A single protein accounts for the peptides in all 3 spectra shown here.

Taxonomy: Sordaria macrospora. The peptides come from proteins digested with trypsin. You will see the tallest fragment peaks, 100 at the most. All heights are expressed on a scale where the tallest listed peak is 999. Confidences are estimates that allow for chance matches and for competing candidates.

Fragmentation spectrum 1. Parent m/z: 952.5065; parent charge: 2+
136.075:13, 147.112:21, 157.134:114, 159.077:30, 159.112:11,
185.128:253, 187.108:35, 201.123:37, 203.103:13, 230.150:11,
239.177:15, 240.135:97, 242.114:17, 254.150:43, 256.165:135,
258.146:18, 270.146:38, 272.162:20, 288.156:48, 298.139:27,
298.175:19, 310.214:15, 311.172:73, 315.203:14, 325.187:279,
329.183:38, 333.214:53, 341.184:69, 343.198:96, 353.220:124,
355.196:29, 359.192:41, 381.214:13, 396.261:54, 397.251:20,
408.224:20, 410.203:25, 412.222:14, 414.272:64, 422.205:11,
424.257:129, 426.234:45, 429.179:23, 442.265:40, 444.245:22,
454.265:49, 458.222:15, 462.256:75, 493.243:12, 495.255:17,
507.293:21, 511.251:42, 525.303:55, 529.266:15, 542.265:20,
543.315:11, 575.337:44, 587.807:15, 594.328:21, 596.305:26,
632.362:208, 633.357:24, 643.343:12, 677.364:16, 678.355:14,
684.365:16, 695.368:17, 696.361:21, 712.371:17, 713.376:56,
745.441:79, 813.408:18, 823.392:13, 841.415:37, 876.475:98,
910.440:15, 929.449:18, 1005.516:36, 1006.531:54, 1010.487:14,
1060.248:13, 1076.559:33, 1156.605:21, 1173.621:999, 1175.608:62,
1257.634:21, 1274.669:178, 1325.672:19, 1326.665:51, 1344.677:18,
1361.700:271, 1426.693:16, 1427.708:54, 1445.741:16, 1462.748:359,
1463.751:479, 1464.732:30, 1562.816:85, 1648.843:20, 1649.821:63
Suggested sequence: ALASVTSTPAEMLGLESVK, firm
Fragment assignments: 147.112 = y1 | 157.134 = a2 | 159.077 = internal AS | 159.112 = internal SV-CO | 185.128 = b2 | 187.108 = internal SV | 201.123 = internal VT | 240.135 = internal ASV-H2O | 254.150 = internal LAS-H2O | 256.165 = b3 | 258.146 = internal ASV | 270.146 = internal TPA | 272.162 = internal LAS | 288.156 = internal SVT | 298.139 = internal PAE | 315.203 = y3-H2O | 325.187 = b4-H2O | 333.214 = y3 | 343.198 = b4 | 359.192 = internal ASVT | 414.272 = a5 | 424.257 = b5-H2O | 429.179 = internal PAEM | 442.265 = b5 | 444.245 = y4-H2O | 462.256 = y4 | 525.303 = b6-H2O | 542.265 = internal PAEML | 543.315 = b6 | 575.337 = y5 | 632.362 = y6 | 713.376 = b8-H2O | 745.441 = y7 | 876.475 = y8 | 1005.516 = y9 | 1076.559 = y10 | 1156.605 = y11-NH3 | 1173.621 = y11 | 1257.634 = y12-NH3 | 1274.669 = y12 | 1344.677 = y13-NH3 | 1361.700 = y13 | 1445.741 = y14-NH3 | 1462.748 = y14 | 1463.751 = y14 M+1 | 1648.843 = y16

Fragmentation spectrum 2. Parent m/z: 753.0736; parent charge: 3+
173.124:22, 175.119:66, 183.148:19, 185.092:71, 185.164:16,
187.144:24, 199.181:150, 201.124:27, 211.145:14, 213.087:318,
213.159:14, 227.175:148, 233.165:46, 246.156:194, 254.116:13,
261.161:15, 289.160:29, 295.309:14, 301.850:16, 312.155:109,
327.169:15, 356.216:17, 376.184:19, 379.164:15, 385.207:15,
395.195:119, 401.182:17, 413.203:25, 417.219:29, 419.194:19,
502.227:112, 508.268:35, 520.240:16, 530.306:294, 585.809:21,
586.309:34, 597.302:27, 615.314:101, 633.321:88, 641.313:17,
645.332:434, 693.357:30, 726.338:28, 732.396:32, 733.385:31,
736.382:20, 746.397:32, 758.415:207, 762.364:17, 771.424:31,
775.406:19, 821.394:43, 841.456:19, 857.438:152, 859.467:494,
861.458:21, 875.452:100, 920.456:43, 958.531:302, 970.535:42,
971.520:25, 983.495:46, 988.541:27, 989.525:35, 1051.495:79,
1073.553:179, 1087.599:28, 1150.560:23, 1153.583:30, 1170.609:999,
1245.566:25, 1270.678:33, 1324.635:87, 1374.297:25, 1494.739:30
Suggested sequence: ILEPSSFTLVPDVTIDLQNR, firm
Fragment assignments: 175.119 = y1 | 185.092 = internal PS | 185.164 = internal LV-CO | 199.181 = a2 | 201.124 = internal VT | 213.087 = internal PD | 213.159 = internal LV | 227.175 = b2 | 289.160 = y2 | 312.155 = internal VPD | 356.216 = b3 | 413.203 = internal PDVT | 417.219 = y3 | 419.194 = internal PSSF | 520.240 = internal PSSFT | 530.306 = y4 | 585.809 = y10^2 | 633.321 = internal PSSFTL | 641.313 = internal PDVTID | 645.332 = y5 | 758.415 = y6 | 841.456 = y7-H2O | 857.438 = b8-H2O | 859.467 = y7 | 875.452 = b8 | 958.531 = y8 | 970.535 = b9-H2O | 988.541 = b9 | 1073.553 = y9 | 1087.599 = b10 | 1153.583 = y10-NH3 | 1170.609 = y10
Another precursor seems to contribute: YSQIEDPLATADVLGISSVMVQDMSGKR (4+), giving 379.164 = b3 | 821.394 = y7 | 920.456 = y8 | 1051.495 = y9 | 1324.635 = y12 | 1494.739 = y14

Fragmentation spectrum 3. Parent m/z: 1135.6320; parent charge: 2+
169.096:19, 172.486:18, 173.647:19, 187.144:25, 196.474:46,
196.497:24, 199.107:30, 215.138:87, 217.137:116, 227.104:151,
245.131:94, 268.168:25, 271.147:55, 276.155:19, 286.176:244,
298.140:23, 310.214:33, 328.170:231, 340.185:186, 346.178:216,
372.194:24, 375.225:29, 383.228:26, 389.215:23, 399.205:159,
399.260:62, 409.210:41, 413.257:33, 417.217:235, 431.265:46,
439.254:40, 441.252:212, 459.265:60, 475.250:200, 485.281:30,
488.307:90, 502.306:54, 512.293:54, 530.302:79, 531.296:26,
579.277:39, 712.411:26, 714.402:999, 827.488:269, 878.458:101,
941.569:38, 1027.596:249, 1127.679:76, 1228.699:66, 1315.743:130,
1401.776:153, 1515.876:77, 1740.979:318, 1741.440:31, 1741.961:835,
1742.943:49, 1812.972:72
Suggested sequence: MITLAPELSSTVSIIPELVEK, firm
Fragment assignments: 169.096 = internal AP | 187.144 = internal IT-CO | 199.107 = internal PE-CO | 215.138 = internal IT | 217.137 = a2 | 227.104 = internal PE | 245.131 = b2 | 268.168 = internal TLA-H2O | 276.155 = y2 | 286.176 = internal TLA | 298.140 = internal APE | 328.170 = b3-H2O | 340.185 = internal PEL | 346.178 = b3 | 375.225 = y3 | 383.228 = internal TLAP | 399.260 = internal ITLA | 431.265 = a4 | 439.254 = internal PELV | 441.252 = b4-H2O | 459.265 = b4 | 488.307 = y4 | 502.306 = a5 | 512.293 = b5-H2O | 530.302 = b5 | 714.402 = y6 | 827.488 = y7 | 1027.596 = y9 | 1401.776 = y13 | 1740.979 = y16

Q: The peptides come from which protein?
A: Amidohydrolase-related domain-containing protein (SMACR_03837, A0A8S9A6Q4).

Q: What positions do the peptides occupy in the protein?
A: ILEPSSFTLVPDVTIDLQNR (42-61), MITLAPELSSTVSIIPELVEK (224-244), ALASVTSTPAEMLGLESVK (504-522).

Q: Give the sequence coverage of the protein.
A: Of the 589 residues in the protein, the peptides cover 60, or 10%.